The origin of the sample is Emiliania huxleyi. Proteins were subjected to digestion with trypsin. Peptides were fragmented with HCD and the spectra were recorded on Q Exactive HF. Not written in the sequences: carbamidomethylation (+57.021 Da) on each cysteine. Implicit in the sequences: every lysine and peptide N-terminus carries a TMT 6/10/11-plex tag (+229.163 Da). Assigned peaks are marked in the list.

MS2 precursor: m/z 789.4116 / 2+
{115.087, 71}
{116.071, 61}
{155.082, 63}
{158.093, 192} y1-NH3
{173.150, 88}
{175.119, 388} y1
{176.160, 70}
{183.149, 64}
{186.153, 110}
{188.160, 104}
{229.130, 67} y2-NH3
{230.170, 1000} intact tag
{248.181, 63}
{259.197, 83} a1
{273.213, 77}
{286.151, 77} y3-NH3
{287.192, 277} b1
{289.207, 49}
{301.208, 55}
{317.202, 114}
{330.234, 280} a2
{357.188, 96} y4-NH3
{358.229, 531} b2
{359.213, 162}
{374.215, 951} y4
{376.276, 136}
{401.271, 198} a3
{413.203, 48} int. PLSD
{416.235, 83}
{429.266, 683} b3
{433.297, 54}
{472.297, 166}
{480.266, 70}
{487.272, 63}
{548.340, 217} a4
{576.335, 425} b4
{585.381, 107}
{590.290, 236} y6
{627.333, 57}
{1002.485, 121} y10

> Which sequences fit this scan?
- GAAFPLSDTDAGAR	firm, 99%

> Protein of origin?
J domain-containing protein (EMIHUDRAFT_252473, R1DM18), residues 260 to 273.